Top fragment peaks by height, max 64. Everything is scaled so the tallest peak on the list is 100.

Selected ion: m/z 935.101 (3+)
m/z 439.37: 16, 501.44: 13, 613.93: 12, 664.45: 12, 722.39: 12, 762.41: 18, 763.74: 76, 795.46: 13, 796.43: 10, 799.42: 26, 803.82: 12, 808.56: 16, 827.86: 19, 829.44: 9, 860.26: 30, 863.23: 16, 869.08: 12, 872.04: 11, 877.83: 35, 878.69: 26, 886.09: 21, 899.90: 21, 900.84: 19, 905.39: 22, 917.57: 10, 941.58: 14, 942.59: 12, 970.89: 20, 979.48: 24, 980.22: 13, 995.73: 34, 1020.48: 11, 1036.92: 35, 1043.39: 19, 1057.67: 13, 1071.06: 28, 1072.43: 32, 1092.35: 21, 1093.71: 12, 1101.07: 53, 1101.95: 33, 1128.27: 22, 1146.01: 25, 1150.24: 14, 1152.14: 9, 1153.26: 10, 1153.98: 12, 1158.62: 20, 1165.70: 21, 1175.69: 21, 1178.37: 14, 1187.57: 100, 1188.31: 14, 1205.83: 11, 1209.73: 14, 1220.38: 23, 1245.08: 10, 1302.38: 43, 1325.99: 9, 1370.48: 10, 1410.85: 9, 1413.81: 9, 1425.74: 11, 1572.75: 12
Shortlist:
1) AEDDGDEDDSSAAGIERPLVVTESVAR - high
PTMs: none
Chemical formula: C113H183N33O50
Calculated monoisotopic mass: 2802.2792 Da
Intensity explained: 37%
Bonds covered: 12 of 26
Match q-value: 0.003
Cleavage: one end was not made by the enzyme
Interpreted peaks:
613.93: y11(2+)
763.74: y14(2+)
799.42: y15(2+)
860.26: y8
877.83: y17(2+)
979.48: y19(2+)
1036.92: y20(2+)
1101.07: y21(2+)
1158.62: y22(2+)
1187.57: y23(2+)
1209.73: y11-17
1245.08: y24(2+)
1302.38: y25(2+)

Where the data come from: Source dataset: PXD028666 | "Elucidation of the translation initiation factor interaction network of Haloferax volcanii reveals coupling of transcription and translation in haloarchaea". Sample source (organism): Haloferax volcanii. The study maps the protein-protein interaction network of archaeal translation initiation factors and RNA polymerase subunits in Haloferax volcanii. N-terminally His6-tagged baits were overproduced in deletion or wild-type strains, affinity isolated under high salt, and co-isolated proteins identified by LC-MS/MS, with DHFR-overproducing and empty-vector strains as negative controls, in three biological replicates. Experimental condition: material: cytoplasmic extract, nickel affinity eluate; extract: His6-tag co-affinity isolation, tryptic digest. The protease here was trypsin. Note that the data were acquired on LTQ Orbitrap Velos with CID fragmentation. The fragment scans are low resolution (about ±0.5 m/z).